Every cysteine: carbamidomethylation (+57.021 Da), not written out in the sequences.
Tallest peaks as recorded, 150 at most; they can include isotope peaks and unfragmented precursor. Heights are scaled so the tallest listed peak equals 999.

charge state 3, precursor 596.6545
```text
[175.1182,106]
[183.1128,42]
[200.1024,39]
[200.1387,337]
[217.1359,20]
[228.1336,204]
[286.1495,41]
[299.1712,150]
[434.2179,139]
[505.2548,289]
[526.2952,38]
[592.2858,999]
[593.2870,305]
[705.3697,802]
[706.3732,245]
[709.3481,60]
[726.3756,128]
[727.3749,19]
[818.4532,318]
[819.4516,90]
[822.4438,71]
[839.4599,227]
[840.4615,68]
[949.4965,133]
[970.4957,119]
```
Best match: NLAQVAELMILSAMQR
Confidence in the match: very high
Formula: C76H134N22O23S2; Precursor error: -0.9 ppm; Matched intensity: 99%; Bonds covered: 11 of 15; From protein: L-aspartate oxidase (nadB, Q88MZ2); Location: 492-507; Taxon: Pseudomonas putida; Precursor neutral mass: 1786.942 Da
What each peak is: 175.1182 [y1]; 434.2179 [y3]; 505.2548 [y4]; 592.2858 [y5]; 705.3697 [y6]; 818.4532 [y7]; 949.4965 [y8]; 228.1336 [b2]; 299.1712 [b3]; 526.2952 [b5]; 726.3756 [b7]; 839.4599 [b8]; 970.4957 [b9]; 286.1495 [y2-NH3]; 709.3481 [b7-NH3]; 822.4438 [b8-NH3]; 200.1387 [a2]; 200.1024 [int. AQ]; 593.2870 [y5 13C]; 706.3732 [y6 13C]; 727.3749 [b7 13C]; 819.4516 [y7 13C]; 840.4615 [b8 13C]

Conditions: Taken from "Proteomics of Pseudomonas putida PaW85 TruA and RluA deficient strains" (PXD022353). Species of origin: Pseudomonas putida KT2440. Sample details: strain: PaW85 (KT2440 isogenic); material: whole cells; genotype: truA deletion; medium: M9 glucose + casamino acids; time: mid-log phase. Protease used: trypsin. The instrument used was LTQ Orbitrap XL.